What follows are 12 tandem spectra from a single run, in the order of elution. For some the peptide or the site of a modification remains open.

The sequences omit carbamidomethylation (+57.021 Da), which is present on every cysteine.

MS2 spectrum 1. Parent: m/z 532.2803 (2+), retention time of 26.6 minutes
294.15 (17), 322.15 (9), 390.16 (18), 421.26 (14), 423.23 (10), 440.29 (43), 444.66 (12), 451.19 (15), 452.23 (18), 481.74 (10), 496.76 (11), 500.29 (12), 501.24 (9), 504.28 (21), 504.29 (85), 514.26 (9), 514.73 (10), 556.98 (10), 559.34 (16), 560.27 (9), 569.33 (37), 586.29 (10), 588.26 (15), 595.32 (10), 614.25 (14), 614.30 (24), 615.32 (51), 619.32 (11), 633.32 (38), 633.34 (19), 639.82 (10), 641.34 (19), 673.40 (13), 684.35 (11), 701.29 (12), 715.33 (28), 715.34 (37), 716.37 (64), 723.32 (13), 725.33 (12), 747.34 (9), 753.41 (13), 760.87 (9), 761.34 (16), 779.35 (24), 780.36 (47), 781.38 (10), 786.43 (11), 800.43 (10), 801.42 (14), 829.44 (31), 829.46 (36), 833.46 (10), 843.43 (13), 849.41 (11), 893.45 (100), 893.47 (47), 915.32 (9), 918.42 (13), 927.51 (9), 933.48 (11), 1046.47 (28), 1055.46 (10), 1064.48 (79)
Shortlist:
#1 AVIM[+15.9949]EPIM[+15.9949]K 0.99
Backbone bonds with an ion: 6 of 8
Measured neutral mass: 1062.546 Da
Order not shown by the fragments: P6-I7, M8-K9
Fragment annotation:
mz,ion
893.45,y7
504.29,y4
716.37,y6-CH4SO
615.32,y5-H2O
780.36,y6
440.29,y4-CH4SO
633.32,y5
569.33,y5-CH4SO
829.44,y7-CH4SO
294.15,y2
496.76,y8 2+
560.27,b5

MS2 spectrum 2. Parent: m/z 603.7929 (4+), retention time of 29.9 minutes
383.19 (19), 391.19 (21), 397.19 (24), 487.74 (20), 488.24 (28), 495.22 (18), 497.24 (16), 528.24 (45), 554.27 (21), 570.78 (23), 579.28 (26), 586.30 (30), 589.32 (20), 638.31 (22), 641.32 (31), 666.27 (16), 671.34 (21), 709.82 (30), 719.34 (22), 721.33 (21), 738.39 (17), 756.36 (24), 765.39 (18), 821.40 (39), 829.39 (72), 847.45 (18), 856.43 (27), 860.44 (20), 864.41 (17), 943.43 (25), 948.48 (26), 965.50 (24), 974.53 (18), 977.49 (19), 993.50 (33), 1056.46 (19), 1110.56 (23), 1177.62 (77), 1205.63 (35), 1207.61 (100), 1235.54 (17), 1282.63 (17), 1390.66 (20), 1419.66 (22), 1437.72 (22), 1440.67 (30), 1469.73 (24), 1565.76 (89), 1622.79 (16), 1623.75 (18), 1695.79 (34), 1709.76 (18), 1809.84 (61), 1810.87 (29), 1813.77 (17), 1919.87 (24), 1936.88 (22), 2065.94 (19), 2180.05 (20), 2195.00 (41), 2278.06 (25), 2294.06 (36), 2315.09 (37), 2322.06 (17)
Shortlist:
#1 VTHTFVNGHLAYENGMIHDEK 0.99
Backbone bonds with an ion: 10 of 20
Measured neutral mass: 2411.142 Da
Order not shown by the fragments: V1-F5, N7-G8, L10-A11, Y12-E13, G15-M16, D19-K21
Fragment annotation:
mz,ion
1565.76,b14-H2O
1177.62,b11
829.39,y7
1809.84,y16-NH3
528.24,y4
2195.00,y19-NH3
993.50,b9
641.32,y5
586.30,b5
488.24,b9-H2O 2+
856.43,b8
943.43,y8
965.50,a9
1469.73,b13
1419.66,y12
391.19,y3
1623.75,b15-NH3
1709.76,y15-H2O
495.22,internal IHDE
864.41,y15 2+
1235.54,y10
1622.79,b15-H2O
497.24,b9 2+

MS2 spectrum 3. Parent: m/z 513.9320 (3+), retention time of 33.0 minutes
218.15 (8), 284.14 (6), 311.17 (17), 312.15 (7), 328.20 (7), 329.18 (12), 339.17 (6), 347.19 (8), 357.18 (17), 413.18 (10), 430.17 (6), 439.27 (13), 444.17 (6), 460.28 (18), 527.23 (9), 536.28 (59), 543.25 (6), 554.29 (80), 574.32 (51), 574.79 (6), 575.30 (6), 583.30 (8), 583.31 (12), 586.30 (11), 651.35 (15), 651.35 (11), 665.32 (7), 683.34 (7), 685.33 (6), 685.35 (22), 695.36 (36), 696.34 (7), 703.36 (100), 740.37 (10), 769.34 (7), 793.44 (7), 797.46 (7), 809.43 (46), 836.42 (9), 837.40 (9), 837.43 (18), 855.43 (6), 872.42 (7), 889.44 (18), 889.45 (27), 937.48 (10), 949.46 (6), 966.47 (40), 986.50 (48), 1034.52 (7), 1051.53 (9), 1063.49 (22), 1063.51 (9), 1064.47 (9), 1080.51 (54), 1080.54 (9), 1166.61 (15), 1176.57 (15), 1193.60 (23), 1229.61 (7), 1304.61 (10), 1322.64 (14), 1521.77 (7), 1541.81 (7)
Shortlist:
#1 FVLGYSNANNEIAK 0.60
Measured neutral mass: 1538.774 Da
Fragment annotation:
mz,ion
1080.51,b10
574.32,y5
966.47,b9
1063.49,b10-NH3
460.28,y4
357.18,internal NEI
1322.64,b12
218.15,y2
339.17,internal NEI-H2O
855.43,y8-H2O

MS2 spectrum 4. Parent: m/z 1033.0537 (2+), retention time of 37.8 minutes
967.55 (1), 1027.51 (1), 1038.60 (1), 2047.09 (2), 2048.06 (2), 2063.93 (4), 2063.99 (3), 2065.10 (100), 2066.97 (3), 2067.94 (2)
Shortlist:
#1 LKQINQELASLSTQYSNK 0.60
Measured neutral mass: 2064.093 Da
Fragment annotation:
mz,ion
2065.10,p
1027.51,y9
1038.60,b9
967.55,b8

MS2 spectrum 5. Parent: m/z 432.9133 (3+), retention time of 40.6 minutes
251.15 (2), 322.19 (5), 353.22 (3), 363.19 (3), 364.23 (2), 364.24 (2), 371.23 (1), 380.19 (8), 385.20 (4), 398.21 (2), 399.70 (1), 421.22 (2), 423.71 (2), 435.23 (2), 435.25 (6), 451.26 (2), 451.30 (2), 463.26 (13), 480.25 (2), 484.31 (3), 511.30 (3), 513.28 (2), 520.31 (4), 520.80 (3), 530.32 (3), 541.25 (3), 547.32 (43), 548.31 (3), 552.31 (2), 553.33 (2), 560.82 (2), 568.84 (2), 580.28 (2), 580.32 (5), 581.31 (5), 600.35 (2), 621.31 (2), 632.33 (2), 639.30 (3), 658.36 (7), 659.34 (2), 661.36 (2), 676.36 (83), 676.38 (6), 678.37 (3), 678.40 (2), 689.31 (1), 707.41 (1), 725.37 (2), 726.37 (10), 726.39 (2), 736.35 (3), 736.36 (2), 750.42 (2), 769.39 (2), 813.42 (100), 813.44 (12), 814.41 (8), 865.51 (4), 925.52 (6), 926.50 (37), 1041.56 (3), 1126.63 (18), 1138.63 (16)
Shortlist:
#1 IGLSIYDFLAGK 0.60
Measured neutral mass: 1295.718 Da
Fragment annotation:
mz,ion
813.42,y7
926.50,y8
1126.63,y10
484.31,b5
353.22,b4-H2O
398.21,y7-H2O 2+
632.33,y6-H2O
371.23,b4

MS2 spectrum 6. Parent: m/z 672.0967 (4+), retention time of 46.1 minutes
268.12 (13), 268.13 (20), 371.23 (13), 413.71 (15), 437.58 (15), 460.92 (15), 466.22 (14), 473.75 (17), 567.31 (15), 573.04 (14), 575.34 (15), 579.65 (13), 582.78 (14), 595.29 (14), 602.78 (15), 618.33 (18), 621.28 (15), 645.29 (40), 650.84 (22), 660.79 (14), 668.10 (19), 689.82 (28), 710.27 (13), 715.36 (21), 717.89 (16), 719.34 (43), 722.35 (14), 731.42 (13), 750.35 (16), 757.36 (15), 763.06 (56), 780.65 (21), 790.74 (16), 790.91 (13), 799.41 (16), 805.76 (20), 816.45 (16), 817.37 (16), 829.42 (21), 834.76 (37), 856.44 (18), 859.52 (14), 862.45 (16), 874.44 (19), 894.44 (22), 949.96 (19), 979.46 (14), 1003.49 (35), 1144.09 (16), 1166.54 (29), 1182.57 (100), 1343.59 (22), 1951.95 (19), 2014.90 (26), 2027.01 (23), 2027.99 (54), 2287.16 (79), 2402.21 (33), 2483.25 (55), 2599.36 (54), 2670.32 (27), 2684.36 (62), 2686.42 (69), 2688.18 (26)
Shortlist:
#1 SPTLFIAGDKDVMKPEHVVEMWR 0.90
Backbone bonds with an ion: 6 of 22
Measured neutral mass: 2684.358 Da
Order not shown by the fragments: S1-L4, F5-I6, A7-G8, K10-K14, P15-V19, E20-R23
Fragment annotation:
mz,ion
1182.57,y9
2287.16,y19
763.06,y19 3+
2483.25,y21-H2O
2027.01,y17
268.13,b3-H2O
949.96,y15 2+
856.44,b16-H2O 2+
1144.09,y19 2+
621.28,y4
582.78,y9-H2O 2+
595.29,y14 3+

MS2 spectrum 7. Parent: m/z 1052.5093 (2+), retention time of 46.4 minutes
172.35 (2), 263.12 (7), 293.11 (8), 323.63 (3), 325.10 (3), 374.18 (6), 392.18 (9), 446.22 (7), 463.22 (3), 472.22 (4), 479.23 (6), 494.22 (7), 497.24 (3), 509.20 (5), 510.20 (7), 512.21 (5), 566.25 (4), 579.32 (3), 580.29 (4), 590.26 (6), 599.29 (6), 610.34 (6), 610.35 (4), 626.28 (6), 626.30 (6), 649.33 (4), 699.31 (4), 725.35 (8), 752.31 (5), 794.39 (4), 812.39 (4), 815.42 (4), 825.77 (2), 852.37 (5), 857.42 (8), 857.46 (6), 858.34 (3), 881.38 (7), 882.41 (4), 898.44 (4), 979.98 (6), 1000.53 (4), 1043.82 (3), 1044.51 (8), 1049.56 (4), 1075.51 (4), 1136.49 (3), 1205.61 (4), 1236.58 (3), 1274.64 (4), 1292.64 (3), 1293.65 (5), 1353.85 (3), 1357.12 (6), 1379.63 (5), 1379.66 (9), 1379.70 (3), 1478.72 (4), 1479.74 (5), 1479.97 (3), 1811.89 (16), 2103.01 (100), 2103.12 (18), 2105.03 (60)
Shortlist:
#1 EYVSFVSSDYLGFTQHPK 0.90
Backbone bonds with an ion: 7 of 17
Measured neutral mass: 2103.004 Da
Order not shown by the fragments: E1-Y2, S4-F5, D9-F13, T14-K18
Fragment annotation:
mz,ion
1811.89,y16
392.18,b3
1379.66,y12
293.11,b2
725.35,b6
626.28,b5
374.18,b3-H2O
610.34,y5
812.39,b7
1205.61,y10
1478.72,y13
1292.64,y11

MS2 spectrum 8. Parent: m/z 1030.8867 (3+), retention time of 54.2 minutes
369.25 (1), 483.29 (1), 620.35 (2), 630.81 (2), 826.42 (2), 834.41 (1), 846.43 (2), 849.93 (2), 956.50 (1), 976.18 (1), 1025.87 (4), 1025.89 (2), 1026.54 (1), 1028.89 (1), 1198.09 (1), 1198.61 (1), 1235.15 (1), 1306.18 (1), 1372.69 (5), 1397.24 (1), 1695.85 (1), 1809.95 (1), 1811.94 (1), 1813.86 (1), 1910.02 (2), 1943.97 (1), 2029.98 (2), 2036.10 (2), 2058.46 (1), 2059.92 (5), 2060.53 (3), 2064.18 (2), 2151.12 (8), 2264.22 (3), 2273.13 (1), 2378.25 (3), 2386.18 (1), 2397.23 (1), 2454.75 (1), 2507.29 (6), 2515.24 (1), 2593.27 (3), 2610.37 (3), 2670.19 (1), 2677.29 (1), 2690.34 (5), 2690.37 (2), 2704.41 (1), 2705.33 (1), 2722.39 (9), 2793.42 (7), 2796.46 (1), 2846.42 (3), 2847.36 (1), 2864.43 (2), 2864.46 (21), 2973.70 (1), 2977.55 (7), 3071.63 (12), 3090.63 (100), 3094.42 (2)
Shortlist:
#1 ILAANTENIDLILGGHTHTFLPEPQTFK 0.90
Backbone bonds with an ion: 13 of 27
Measured neutral mass: 3089.638 Da
Order not shown by the fragments: L13-L21, P22-E23, P24-K28
Fragment annotation:
mz,ion
3090.63,p
2864.46,y26
2722.39,y24
2151.12,y19
2793.42,y25
2977.55,y27
2507.29,y22
2846.42,y26-H2O
2378.25,y21
2264.22,y20
846.43,y7
2036.10,y18
620.35,y5
2705.33,y24-NH3
483.29,b5
1809.95,y16
1397.24,y25 2+
2704.41,y24-H2O
369.25,b4

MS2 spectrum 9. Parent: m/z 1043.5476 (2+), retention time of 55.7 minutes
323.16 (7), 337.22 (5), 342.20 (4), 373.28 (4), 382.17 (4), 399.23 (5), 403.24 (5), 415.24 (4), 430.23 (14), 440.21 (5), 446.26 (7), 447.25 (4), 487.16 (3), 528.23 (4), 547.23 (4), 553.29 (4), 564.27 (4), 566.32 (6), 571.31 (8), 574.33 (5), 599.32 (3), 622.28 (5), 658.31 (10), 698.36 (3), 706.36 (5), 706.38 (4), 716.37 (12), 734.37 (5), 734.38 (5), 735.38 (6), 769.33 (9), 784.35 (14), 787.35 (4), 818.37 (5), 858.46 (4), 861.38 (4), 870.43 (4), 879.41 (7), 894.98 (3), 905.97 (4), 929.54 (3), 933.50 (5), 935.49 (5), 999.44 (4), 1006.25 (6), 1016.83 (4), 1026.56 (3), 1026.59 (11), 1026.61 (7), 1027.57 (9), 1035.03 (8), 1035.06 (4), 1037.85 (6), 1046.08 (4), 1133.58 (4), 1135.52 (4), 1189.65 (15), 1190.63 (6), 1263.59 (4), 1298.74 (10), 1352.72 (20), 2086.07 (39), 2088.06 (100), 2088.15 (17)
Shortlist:
#1 IYTADGIYYPLELQLEGK 0.90
Backbone bonds with an ion: 7 of 17
Measured neutral mass: 2085.081 Da
Order not shown by the fragments: I1-D5, G6-I7, L11-L13, L15-K18
Fragment annotation:
mz,ion
1352.72,y11
1189.65,y10
716.37,b7-H2O
1026.59,y9
1035.03,p-NH3 2+
446.26,y4
734.37,b7
574.33,y5
564.27,b5
706.38,a7
929.54,y8

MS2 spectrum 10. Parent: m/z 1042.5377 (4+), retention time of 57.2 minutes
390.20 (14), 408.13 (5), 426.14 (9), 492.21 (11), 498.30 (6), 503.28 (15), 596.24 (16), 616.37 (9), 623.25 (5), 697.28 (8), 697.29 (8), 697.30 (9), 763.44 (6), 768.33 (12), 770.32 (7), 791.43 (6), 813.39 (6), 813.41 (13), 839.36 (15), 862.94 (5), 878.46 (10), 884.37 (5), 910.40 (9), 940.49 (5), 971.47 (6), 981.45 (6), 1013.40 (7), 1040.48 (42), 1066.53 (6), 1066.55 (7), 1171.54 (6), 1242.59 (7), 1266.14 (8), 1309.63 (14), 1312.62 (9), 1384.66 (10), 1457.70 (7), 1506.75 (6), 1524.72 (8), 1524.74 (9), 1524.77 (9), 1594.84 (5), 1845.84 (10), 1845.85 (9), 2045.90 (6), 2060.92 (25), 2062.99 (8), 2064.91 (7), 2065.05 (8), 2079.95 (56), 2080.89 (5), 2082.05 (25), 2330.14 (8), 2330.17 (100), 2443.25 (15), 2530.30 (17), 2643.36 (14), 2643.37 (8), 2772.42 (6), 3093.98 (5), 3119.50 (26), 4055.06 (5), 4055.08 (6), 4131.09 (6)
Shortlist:
#1 TEKPSFTFLVGSTEISIPLSENLDLGEEKEKTEEELK 0.60
Measured neutral mass: 4166.122 Da
Fragment annotation:
mz,ion
2330.17,y20
2530.30,y22
2443.25,y21
2643.36,y23
1524.77,b14
2772.42,y24
1506.75,b14-H2O
862.94,b16 2+

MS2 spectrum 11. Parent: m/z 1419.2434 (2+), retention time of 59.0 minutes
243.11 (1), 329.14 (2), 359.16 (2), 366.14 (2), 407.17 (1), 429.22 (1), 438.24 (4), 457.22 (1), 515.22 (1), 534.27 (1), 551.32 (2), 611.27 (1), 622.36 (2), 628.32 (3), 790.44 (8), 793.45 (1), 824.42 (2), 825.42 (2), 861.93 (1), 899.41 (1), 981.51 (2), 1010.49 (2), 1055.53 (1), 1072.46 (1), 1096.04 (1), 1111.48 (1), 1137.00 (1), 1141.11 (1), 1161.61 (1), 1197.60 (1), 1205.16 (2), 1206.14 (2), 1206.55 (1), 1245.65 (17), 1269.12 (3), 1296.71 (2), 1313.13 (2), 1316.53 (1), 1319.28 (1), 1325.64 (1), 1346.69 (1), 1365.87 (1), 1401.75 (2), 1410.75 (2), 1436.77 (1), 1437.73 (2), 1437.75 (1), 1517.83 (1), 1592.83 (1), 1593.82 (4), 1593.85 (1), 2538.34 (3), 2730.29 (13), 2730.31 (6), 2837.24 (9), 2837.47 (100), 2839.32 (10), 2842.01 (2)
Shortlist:
#1 IWEQAPVDADVVIGVPDSGVPAAIGFSK 0.90
Backbone bonds with an ion: 12 of 27
Measured neutral mass: 2836.472 Da
Order not shown by the fragments: I1-W2, P6-V7, D8-A9, D10-I13, G14-V15, P16-V20, P21-A22, G25-K28
Fragment annotation:
mz,ion
2837.47,p
1245.65,y13
790.44,y8
438.24,y4
2538.34,y26
628.32,b5
1205.16,y25 2+
1010.49,b9
551.32,y5
1401.75,y15
622.36,y6
824.42,b7
1410.75,p-NH3 2+
1592.83,b15
1141.11,y24 2+
611.27,b5-NH3
429.22,b3

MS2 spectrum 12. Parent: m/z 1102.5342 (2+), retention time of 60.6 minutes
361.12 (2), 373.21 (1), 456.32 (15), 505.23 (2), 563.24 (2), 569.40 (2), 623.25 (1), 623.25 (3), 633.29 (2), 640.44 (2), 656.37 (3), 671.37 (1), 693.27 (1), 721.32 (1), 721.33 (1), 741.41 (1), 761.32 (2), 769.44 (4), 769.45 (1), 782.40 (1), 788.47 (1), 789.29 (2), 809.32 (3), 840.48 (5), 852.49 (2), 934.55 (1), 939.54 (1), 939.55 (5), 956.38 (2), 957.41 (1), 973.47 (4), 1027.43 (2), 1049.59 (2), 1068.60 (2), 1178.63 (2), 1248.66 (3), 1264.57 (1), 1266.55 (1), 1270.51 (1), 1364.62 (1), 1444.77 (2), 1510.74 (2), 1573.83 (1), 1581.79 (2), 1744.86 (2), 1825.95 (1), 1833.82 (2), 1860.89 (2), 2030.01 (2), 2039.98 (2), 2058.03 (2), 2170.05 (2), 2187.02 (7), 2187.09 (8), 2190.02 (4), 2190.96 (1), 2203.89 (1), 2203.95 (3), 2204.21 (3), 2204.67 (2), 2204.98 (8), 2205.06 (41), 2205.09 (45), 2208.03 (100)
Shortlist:
#1 MNDVYADFAENFM[+15.9949]AIPVIK 0.90
Backbone bonds with an ion: 11 of 18
Measured neutral mass: 2203.054 Da
Order not shown by the fragments: M1-D3, E10-N11, F12-M13, P16-K19
Fragment annotation:
mz,ion
456.32,y4
809.32,b7
1248.66,y11
1510.74,y13
1027.43,b9
1744.86,y15
956.38,b8
361.12,b3
640.44,y6
569.40,y5
1581.79,y14
1270.51,b11
623.25,b5
782.40,y14-H2O 2+
934.55,y8
1825.95,y16-H2O

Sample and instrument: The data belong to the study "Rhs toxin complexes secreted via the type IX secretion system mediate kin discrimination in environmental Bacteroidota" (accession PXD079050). The material is from Chryseobacterium nematophagum. Proteins were digested with trypsin. Mass spectrometer used: timsTOF HT.